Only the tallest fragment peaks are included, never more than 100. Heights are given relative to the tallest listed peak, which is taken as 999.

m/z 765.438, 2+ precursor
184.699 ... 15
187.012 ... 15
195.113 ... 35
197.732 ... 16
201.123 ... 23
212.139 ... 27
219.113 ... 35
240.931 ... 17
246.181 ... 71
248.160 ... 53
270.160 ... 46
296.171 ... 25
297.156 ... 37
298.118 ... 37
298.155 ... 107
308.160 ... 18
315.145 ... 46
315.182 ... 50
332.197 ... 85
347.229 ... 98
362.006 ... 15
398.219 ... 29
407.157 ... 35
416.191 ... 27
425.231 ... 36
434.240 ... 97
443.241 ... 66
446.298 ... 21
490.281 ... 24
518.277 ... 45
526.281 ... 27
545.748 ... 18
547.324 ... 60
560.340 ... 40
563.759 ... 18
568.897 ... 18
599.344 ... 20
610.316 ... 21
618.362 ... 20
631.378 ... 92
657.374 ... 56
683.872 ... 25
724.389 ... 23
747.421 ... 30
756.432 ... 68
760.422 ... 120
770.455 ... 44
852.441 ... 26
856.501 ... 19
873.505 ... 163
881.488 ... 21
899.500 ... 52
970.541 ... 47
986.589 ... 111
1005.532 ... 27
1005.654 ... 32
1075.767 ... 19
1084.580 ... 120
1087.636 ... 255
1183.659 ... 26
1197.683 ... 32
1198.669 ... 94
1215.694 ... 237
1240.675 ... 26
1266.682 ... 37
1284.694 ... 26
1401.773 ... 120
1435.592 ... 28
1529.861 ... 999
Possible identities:
- KWQTLIEANVTVK: almost certain
Modifications: none
Monoisotopic mass: 1528.8613 Da
Matched intensity: 76%
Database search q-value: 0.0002
Neutral mass: 1528.861 Da
Order not shown by the fragments: V12-K13
Interpreted peaks: y(2) (246.181) | y(3) (347.229) | y(4) (446.298) | y(5) (560.340) | y(6) (631.378) | y(7) (760.422) | y(8) (873.505) | y(9) (986.589) | y(10) (1087.636) | y(11) (1215.694) | y(12) (1401.773) | b(2) (315.182) | b(3) (443.241) | b(5) (657.374) | b(6) (770.455) | b(7) (899.500) | b(8) (970.541) | b(9) (1084.580) | b(10) (1183.659) | b(11) (1284.694) | y(11)-H2O (1197.683) | y(11)-NH3 (1198.669) | y(11)-H2O++ (599.344) | b(2)-NH3 (298.155) | b(3)-H2O (425.231) | b(4)-H2O (526.281) | b(7)-H2O (881.488) | b(11)-H2O (1266.682) | b(12)-NH3++ (683.872) | p-H2O++ (756.432) | p (1529.861) | VT internal (201.123) | WQ internal (315.145) | WQT internal (416.191)

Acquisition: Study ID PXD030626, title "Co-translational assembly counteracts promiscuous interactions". Source species: Saccharomyces cerevisiae. The sample: material: affinity pull-down eluate. Enzyme used for proteolysis: trypsin. These spectra were measured on Orbitrap Fusion Lumos. Fragment m/z values are singly charged equivalents where a charge could be assigned, and as recorded otherwise.